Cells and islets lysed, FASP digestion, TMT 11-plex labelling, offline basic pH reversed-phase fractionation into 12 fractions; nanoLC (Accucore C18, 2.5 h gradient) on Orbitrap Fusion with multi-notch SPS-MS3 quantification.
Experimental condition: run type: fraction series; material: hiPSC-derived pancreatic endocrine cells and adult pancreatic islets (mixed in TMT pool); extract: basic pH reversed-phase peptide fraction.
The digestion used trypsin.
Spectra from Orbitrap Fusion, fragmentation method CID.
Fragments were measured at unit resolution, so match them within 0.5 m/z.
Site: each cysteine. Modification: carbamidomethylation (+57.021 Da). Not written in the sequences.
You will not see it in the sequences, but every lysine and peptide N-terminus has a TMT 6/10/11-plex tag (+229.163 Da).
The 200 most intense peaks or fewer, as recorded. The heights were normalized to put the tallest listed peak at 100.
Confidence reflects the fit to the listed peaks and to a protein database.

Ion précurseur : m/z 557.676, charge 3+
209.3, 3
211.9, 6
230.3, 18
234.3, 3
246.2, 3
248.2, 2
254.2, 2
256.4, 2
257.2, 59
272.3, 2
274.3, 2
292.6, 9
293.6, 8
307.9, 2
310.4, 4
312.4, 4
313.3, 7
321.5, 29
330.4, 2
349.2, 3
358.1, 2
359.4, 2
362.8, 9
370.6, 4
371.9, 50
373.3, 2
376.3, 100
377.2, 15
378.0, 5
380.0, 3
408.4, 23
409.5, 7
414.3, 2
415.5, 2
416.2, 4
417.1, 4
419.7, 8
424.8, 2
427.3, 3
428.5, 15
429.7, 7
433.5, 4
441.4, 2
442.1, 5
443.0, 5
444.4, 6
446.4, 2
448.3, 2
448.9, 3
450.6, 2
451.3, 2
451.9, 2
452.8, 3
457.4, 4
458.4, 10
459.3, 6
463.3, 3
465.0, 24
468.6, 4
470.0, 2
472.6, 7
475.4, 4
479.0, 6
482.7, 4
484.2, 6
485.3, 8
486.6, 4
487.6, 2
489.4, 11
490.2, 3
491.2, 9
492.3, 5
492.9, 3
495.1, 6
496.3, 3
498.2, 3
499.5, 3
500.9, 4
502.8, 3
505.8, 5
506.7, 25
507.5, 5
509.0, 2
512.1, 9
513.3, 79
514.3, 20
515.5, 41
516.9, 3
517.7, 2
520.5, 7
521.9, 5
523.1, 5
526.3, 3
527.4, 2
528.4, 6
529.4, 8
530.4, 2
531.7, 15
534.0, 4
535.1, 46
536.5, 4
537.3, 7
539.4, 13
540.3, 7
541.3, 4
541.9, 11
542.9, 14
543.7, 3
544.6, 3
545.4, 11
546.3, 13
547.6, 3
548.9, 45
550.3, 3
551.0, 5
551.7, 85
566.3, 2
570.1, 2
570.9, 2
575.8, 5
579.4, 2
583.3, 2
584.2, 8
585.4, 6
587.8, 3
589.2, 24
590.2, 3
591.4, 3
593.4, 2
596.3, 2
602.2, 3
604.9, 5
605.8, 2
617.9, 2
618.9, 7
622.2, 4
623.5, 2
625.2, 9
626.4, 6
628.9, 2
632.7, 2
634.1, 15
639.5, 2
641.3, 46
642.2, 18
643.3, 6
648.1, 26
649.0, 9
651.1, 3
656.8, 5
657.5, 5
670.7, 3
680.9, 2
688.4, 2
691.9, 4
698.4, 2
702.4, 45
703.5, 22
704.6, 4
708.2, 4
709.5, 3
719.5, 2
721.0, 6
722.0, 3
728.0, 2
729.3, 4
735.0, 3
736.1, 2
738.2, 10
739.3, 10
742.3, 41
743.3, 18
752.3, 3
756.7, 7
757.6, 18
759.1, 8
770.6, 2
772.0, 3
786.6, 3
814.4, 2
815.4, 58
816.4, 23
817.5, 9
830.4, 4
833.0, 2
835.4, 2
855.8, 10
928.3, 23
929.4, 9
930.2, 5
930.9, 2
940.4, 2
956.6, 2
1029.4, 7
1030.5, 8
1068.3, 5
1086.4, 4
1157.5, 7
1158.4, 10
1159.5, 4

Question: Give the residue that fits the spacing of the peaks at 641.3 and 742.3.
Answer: Taking the difference yields 101.0, in agreement with threonine (T), residue mass 101.0.

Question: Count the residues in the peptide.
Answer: The peptide is 8 residues long.

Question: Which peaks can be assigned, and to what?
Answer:
376.3  y1
513.3  y2
257.2  y2(2+)
641.3  y3
742.3  y4
371.9  y4(2+)
428.5  y5(2+)
542.9  y7(2+)
702.4  b2
515.5  b5(2+)
551.7  precursor-H2O(3+)
377.2  y1 isotope
514.3  y2 isotope
642.2  y3 isotope
703.5  b2 isotope
743.3  y4 isotope

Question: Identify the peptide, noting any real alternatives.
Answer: KDNLTQHK
Reliability: 0.90
Alternatives: EVMILITGAHK as its M+1 isotope (prob. 0.05)